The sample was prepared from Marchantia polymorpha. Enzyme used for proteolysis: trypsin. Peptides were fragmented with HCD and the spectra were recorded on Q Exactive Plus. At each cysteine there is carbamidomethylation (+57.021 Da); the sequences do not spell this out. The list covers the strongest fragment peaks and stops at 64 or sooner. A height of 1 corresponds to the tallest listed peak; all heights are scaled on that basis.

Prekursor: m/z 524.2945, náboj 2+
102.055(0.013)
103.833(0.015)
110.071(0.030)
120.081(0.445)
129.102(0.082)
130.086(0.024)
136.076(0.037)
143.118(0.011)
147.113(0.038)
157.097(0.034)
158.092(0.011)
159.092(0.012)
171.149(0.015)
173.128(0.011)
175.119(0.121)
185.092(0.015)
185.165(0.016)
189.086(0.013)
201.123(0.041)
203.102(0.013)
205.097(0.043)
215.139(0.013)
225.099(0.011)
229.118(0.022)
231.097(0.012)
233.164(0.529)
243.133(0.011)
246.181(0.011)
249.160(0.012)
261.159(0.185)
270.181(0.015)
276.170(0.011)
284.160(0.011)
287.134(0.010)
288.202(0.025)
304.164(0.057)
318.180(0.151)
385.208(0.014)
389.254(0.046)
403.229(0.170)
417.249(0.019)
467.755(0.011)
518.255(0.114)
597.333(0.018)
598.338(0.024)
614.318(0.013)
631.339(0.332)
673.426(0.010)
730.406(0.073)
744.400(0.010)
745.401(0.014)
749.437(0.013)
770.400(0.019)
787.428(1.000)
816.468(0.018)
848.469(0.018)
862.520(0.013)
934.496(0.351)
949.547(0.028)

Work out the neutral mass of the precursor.
The neutral mass is 1046.574 Da, from (m/z − 1.00728) × 2.

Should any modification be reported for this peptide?
None to report.

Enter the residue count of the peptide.
Residues: 9.

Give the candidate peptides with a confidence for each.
{"IFGVLDVER": "very strong"}

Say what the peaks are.
175.119 -> y1; 304.164 -> y2; 403.229 -> y3; 518.255 -> y4; 631.339 -> y5; 730.406 -> y6; 787.428 -> y7; 934.496 -> y8; 467.755 -> y8(2+); 261.159 -> b2; 318.180 -> b3; 417.249 -> b4; 158.092 -> y1-NH3; 287.134 -> y2-NH3; 614.318 -> y5-NH3; 770.400 -> y7-NH3; 385.208 -> y7-H2O(2+); 233.164 -> a2; 389.254 -> a4; 129.102 -> internal GV-CO; 157.097 -> internal GV; 201.123 -> internal LD-CO; 205.097 -> internal FG; 229.118 -> internal LD; 270.181 -> internal GVL; 102.055 -> imm E; 120.081 -> imm F

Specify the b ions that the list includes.
b2, b3 and b4.